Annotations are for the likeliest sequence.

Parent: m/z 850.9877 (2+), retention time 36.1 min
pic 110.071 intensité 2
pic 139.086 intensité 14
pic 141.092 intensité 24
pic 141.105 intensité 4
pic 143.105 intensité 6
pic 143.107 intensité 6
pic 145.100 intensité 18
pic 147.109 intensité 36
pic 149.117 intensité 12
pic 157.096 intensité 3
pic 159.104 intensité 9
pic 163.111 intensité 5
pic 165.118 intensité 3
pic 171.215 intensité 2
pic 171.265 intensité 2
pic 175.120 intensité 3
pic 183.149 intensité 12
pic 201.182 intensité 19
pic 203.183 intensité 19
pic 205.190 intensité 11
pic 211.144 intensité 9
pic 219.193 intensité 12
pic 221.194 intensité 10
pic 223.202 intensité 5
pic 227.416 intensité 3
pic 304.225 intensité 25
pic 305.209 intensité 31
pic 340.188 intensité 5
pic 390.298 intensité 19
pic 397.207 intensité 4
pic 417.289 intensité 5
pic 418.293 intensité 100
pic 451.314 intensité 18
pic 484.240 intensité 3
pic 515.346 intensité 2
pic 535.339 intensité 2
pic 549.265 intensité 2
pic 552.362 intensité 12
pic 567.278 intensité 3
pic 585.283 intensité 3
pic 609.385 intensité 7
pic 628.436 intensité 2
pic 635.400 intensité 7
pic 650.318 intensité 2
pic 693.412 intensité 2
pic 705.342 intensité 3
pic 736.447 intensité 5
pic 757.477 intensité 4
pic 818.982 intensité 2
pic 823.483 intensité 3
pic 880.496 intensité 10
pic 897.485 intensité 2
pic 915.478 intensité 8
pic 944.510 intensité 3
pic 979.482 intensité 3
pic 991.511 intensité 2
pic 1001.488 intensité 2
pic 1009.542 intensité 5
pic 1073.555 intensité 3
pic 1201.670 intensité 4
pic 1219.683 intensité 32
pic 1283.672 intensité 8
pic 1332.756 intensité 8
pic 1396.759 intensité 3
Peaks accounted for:
| m/z | ion |
|---|---|
| 451.314 | y1 +K(itraq8) |
| 552.362 | y2 +T |
| 944.510 | y6 |
| 1073.555 | y7 +E |
| 1283.672 | y9 +PL |
| 418.293 | b1 +(itraq8)-L |
| 515.346 | b2 +P |
| 628.436 | b3 +L |
| 757.477 | b4 +E |
| 535.339 | y2-NH3 |
| 635.400 | y3-CH4SO |
| 736.447 | y4-CH4SO |
| 823.483 | y5-CH4SO |
| 880.496 | y6-CH4SO |
| 1009.542 | y7-CH4SO |
| 1219.683 | y9-CH4SO |
| 390.298 | a1 |
| 818.982 | parent-CH4SO++ |
| 397.207 | int. PLEG |
| 484.240 | int. PLEGS |
| 585.283 | int. PLEGST |
| 305.209 | cleaved tag |
Proposed peptide: (itraq8)-LPLEGSTM(ox)TK(itraq8) - 0.98
PTMs: an iTRAQ 8-plex tag on the N-terminus, oxidation on M8 and an iTRAQ 8-plex tag on K10
Chemical formula: C60[13C]14H129N17[15N]2O23S
Precursor mass error: -1.8 ppm
Matched intensity: 45%
Precursor neutral mass: 1699.961 Da
Order taken from the database: G5-M8

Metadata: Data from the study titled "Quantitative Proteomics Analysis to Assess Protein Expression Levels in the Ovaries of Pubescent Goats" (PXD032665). This sample is of Capra hircus origin. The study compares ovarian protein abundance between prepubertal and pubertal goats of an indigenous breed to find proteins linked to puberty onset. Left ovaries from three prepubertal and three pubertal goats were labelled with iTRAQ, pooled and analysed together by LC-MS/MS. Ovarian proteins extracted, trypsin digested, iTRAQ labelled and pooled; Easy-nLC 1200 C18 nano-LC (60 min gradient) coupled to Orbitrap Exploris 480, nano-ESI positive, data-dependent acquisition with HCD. Digestion enzyme: trypsin.